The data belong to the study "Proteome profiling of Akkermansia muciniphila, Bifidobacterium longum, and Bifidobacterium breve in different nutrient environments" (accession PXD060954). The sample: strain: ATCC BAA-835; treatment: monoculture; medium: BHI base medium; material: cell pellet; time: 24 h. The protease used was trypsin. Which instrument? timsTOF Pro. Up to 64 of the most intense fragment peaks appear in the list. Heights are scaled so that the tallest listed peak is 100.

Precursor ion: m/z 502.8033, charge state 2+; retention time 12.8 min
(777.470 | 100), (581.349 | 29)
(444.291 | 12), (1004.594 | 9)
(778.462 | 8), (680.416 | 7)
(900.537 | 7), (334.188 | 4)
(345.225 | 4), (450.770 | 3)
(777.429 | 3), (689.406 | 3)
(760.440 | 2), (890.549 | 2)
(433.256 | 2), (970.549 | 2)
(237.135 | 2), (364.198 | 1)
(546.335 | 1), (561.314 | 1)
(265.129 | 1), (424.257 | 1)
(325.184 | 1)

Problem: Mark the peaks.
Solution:
345.23  y3 +IGR
444.29  y4 +V
581.35  y5 +H
680.42  y6 +V
777.47  y7 +P
890.55  y8 +I
325.18  b3 +NIP
424.26  b4 +V
561.31  b5 +H
760.44  y7-NH3
1004.59  prec
237.14  int(VH)
334.19  int(PVH)
433.26  int(PVHV)
546.34  int(PVHVI)

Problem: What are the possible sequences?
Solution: NIPVHVIGR, near certain, 99%

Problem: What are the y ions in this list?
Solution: y3, y4, y5, y6, y7 and y8.

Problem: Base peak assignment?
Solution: The peak at m/z 777.470 is y7: the last 7 residues (PVHVIGR), charge 1+.

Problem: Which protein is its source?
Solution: Multifunctional fusion protein (murB, B2UPW2), residues 518 to 526.